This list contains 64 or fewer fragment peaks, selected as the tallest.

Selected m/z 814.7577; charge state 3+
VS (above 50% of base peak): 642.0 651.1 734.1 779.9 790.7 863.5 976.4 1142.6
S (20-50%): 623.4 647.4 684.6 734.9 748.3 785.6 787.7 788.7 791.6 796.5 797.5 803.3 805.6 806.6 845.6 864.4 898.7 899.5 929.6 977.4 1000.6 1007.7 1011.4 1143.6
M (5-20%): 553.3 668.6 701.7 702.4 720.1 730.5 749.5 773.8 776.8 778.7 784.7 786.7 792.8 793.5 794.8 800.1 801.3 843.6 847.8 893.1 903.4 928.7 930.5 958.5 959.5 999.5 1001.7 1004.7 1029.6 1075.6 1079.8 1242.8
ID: IDISKIDEDLPQVLDTPNTTSK (confidence 90%)
Molecular formula: C105H176N26O40 | Monoisotopic mass: 2441.2537 Da | Precursor mass error: -1.0 ppm | Share of listed intensity explained: 42% | Bonds covered: 9 of 21 | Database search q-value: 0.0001 | Order taken from the database: I1-S4, K5-D7, E8-D9, P11-Q12, P17-K22
Fragment assignments: 647.4 is y6 | 651.1 is y12++ | 684.6 is b12++ | 734.1 is b13++ | 748.3 is y7 | 785.6 is b7 | 790.7 is b14++ | 863.5 is y8 | 864.4 is y8 isotope | 898.7 is b16++ | 958.5 is y9-H2O | 976.4 is y9 | 977.4 is y9 isotope | 1007.7 is y18++ | 1029.6 is b9 | 1075.6 is y10 | 1142.6 is b10 | 1143.6 is b10 isotope

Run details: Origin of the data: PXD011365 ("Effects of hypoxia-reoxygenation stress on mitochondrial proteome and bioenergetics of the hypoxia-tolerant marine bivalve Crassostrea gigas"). The sample was taken from Magallana gigas. Sample conditions: material: gill mitochondria; extract: phosphoprotein-enriched mitochondrial proteins. Proteins were digested with trypsin. The fragment scans are low resolution (about ±0.5 m/z).